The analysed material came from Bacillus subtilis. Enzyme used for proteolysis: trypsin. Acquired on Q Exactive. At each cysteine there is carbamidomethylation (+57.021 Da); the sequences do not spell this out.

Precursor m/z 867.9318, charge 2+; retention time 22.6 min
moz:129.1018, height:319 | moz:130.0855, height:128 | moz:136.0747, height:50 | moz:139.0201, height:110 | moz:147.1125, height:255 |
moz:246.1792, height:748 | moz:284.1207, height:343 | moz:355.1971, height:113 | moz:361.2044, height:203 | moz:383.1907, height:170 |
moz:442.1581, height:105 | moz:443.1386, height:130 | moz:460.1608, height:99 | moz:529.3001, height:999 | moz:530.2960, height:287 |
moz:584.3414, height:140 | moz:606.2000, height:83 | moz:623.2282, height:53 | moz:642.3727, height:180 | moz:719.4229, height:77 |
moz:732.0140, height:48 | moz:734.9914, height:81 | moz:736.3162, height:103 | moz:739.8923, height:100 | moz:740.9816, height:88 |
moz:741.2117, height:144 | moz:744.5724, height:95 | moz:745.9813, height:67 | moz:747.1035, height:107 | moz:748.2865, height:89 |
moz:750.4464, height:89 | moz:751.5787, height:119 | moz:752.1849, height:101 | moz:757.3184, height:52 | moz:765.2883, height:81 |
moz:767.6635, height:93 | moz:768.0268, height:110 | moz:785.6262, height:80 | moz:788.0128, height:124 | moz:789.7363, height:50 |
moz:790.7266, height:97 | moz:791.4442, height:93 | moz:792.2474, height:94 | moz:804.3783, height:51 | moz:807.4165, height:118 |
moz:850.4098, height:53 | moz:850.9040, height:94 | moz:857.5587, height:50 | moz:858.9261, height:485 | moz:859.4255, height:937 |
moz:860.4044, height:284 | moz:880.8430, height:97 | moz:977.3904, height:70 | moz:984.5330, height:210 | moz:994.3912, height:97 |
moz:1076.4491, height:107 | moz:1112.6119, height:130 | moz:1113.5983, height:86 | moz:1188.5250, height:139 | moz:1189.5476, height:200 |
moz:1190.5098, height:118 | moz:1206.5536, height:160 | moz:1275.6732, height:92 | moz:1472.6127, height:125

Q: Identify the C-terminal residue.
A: K, lysine.

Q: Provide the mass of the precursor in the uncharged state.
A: It is 1733.849 Da, since (m/z − 1.00728) × 2 gives that value.

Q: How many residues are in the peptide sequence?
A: The peptide has 15 residues.

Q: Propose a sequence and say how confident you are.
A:
#1 QSDEYKNEVLPADVK (prob. 99%)

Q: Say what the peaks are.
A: y1-H2O at 129.1018; y1-NH3 at 130.0855; imm Y at 136.0747; y1 at 147.1125; y2 at 246.1792; int(PAD) at 284.1207; y3 at 361.2044; int(PADV) at 383.1907; b4-H2O at 442.1581; b4-NH3 at 443.1386; b4 at 460.1608; y5 at 529.3001; b5-NH3 at 606.2000; b5 at 623.2282; y6 at 642.3727; precursor-H2O++ at 858.9261; precursor-NH3++ at 859.4255; b8-NH3 at 977.3904; y9 at 984.5330; b8 at 994.3912; b9-NH3 at 1076.4491; y10 at 1112.6119; b10-H2O at 1188.5250; b10-NH3 at 1189.5476; b10 at 1206.5536; y11 at 1275.6732; b13-NH3 at 1472.6127